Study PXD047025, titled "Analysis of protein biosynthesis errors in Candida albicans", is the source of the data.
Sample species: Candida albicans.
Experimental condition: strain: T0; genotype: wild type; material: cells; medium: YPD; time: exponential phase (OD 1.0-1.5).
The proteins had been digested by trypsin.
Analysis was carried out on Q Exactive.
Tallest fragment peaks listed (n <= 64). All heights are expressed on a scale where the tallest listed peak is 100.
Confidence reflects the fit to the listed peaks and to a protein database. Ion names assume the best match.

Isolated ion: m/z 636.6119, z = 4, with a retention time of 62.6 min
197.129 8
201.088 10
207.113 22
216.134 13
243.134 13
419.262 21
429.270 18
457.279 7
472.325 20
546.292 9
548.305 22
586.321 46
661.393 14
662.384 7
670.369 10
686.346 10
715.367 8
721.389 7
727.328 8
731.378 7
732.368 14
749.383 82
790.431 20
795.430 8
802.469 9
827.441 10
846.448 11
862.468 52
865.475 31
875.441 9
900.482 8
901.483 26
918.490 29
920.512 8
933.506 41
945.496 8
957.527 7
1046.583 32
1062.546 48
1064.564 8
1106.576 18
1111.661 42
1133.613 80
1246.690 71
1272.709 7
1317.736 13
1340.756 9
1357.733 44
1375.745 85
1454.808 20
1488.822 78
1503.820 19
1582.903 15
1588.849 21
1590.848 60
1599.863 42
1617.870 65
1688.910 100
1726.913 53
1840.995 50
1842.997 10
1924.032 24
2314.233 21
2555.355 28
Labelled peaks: y7 (802.469); y8-17^2 (457.279); y14-17 (1582.903); b15-18^2 (862.468); b20-18^2 (1133.613)
Proposed peptide: TKSKEQLESQLVELKQELATLK
Probability correct: 60%